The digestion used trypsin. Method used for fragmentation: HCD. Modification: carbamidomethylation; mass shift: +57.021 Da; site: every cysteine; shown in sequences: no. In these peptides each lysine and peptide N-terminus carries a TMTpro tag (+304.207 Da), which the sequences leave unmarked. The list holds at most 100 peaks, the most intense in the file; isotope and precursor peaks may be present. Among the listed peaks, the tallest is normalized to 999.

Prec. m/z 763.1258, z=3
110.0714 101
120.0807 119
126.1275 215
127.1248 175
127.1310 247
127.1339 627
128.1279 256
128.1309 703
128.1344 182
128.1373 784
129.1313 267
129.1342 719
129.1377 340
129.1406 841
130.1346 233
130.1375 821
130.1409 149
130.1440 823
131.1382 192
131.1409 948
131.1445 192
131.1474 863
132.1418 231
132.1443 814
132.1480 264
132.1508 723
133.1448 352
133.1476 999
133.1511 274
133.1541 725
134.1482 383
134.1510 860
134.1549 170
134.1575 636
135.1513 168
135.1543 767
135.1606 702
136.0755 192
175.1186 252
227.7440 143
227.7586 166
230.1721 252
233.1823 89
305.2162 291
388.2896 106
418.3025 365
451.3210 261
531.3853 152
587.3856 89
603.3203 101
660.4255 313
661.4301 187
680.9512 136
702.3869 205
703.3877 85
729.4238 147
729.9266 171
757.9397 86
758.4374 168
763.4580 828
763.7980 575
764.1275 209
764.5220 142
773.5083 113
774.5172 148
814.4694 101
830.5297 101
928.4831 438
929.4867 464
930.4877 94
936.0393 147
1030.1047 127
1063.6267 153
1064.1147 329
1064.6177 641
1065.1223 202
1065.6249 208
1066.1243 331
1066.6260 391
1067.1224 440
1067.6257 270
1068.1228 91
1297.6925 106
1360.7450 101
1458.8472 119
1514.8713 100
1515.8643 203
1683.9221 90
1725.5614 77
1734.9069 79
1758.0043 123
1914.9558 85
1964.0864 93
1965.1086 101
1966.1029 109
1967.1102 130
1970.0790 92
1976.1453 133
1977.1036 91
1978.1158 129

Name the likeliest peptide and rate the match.
LLELGPKPEVAQQTR [almost certain, 99%]

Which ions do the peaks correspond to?
ion	m/z
tag reporter	126.1275
tag reporter	127.1248
tag reporter	127.1310
tag reporter	127.1339
tag reporter	128.1279
tag reporter	128.1309
tag reporter	128.1344
tag reporter	128.1373
tag reporter	129.1313
tag reporter	129.1342
tag reporter	129.1377
tag reporter	129.1406
tag reporter	130.1346
tag reporter	130.1375
tag reporter	130.1409
tag reporter	130.1440
tag reporter	131.1382
tag reporter	131.1409
tag reporter	131.1445
tag reporter	131.1474
tag reporter	132.1418
tag reporter	132.1443
tag reporter	132.1480
tag reporter	132.1508
tag reporter	133.1448
tag reporter	133.1476
tag reporter	133.1511
tag reporter	133.1541
tag reporter	134.1482
tag reporter	134.1510
tag reporter	134.1549
tag reporter	134.1575
tag reporter	135.1513
tag reporter	135.1543
tag reporter	135.1606
y1	175.1186
tag ion	305.2162
b1	418.3025
b2	531.3853
internal GPK	587.3856
y5	603.3203
b3	660.4255
b3 13C	661.4301
y6	702.3869
y6 13C	703.3877
y10^2	729.4238
y10^2 13C	729.9266
y11^2	757.9397
b4	773.5083
y12^2	814.4694
b5	830.5297
y8	928.4831
y8 13C	929.4867
y8 13C2	930.4877
y11	1514.8713